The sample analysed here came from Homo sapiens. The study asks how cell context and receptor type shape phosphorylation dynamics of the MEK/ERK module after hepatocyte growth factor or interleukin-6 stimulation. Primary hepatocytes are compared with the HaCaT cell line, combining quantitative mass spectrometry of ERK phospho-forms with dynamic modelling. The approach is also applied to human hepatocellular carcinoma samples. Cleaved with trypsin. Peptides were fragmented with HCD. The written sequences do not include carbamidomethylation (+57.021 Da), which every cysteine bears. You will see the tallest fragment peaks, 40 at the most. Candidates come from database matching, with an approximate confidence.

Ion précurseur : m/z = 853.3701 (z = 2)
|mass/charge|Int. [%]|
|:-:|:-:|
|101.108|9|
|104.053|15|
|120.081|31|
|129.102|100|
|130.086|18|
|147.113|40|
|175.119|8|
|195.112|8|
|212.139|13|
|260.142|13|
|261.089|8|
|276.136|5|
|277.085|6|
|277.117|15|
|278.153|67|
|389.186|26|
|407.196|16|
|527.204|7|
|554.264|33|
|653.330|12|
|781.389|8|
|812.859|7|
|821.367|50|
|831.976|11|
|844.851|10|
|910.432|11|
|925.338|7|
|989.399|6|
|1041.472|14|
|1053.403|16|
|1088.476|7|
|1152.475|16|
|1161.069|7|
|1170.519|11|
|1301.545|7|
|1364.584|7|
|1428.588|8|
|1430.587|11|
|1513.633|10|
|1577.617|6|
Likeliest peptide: KM[Oxidation]EMEMEQVFEMK, probability 95%
Mods: oxidation on M2 | Molecular formula: C71H116N16O24S4 | Calculated mass: 1704.7231 Da | Bond coverage: 12 of 12 | Protein: Septin-7 (SEPTIN7, Q16181) | Species: Homo sapiens | Precursor neutral mass: 1704.726 Da
Matched peaks:
129.10 y1-H2O
278.15 y2
821.37 parent-CH4SO 2+
147.11 y1
554.26 y4
120.08 imm F
389.19 y3-H2O
130.09 y1-NH3
407.20 y3
1152.48 b9
1053.40 b8
277.12 internal FE
104.05 imm M
1041.47 y8
212.14 b2-CH4SO
260.14 y2-H2O
653.33 y5
1430.59 y11
1170.52 y9
910.43 y7
844.85 parent-NH3 2+
1513.63 y12-CH4SO
101.11 a1
1428.59 b11
781.39 y6
261.09 internal EM
1088.48 b9-CH4SO
925.34 b7
1301.55 y10
527.20 b8 2+
1364.58 b11-CH4SO
277.09 internal M[Oxidation]E
989.40 b8-CH4SO
1577.62 y12
276.14 b2